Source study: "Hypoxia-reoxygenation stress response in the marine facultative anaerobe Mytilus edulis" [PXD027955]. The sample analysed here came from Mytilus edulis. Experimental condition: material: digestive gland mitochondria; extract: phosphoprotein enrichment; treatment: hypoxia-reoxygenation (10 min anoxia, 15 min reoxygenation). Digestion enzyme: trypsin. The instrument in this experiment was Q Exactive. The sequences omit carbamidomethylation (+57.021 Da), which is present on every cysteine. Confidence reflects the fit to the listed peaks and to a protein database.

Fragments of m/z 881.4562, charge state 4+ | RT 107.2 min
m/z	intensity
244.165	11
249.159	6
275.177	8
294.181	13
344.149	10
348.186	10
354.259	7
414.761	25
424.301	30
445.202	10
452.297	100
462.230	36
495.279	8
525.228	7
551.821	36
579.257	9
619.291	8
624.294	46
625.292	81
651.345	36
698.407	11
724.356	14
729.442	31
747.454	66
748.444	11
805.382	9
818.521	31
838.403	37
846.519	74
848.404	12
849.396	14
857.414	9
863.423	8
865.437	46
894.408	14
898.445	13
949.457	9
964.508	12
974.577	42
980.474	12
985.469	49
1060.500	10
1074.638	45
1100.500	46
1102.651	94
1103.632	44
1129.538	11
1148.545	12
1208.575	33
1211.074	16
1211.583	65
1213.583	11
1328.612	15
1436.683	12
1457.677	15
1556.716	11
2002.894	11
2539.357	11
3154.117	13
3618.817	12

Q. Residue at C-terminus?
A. Lysine (K)

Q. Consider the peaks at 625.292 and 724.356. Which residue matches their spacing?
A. They sit 99.064 apart, and that matches valine (V) (residue mass 99.068).

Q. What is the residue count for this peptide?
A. The peptide is 31 residues long.

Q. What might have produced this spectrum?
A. RPVVPPTVQQPPVSQDLQVEDIDFNVYNNSK (confidence 99%)

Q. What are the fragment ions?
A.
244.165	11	unknown
249.159	6	unknown
275.177	8	b5²⁺
294.181	13	int VPP
344.149	10	unknown
348.186	10	y3
354.259	7	unknown
414.761	25	b8-H2O²⁺
424.301	30	a4
445.202	10	y4-NH3
452.297	100	b4
462.230	36	y4
495.279	8	unknown
525.228	7	unknown
551.821	36	b10²⁺
579.257	9	unknown
619.291	8	unknown
624.294	46	int PPVSQD
625.292	81	y5
651.345	36	int PPTVQQ
698.407	11	b13²⁺
724.356	14	y6
729.442	31	b7-H2O
747.454	66	b7
748.444	11	unknown
805.382	9	unknown
818.521	31	a8
838.403	37	y7
846.519	74	b8
848.404	12	unknown
849.396	14	unknown
857.414	9	unknown
863.423	8	unknown
865.437	46	unknown
894.408	14	unknown
898.445	13	unknown
949.457	9	unknown
964.508	12	unknown
974.577	42	b9
980.474	12	unknown
985.469	49	y8
1060.500	10	unknown
1074.638	45	unknown
1100.500	46	y9
1102.651	94	unknown
1103.632	44	unknown
1129.538	11	unknown
1148.545	12	unknown
1208.575	33	unknown
1211.074	16	y21²⁺
1211.583	65	unknown
1213.583	11	y10
1328.612	15	y11
1436.683	12	unknown
1457.677	15	unknown
1556.716	11	y13
2002.894	11	unknown
2539.357	11	unknown
3154.117	13	unknown
3618.817	12	unknown

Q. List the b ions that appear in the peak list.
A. b4, b5, b7, b8, b9, b10 and b13.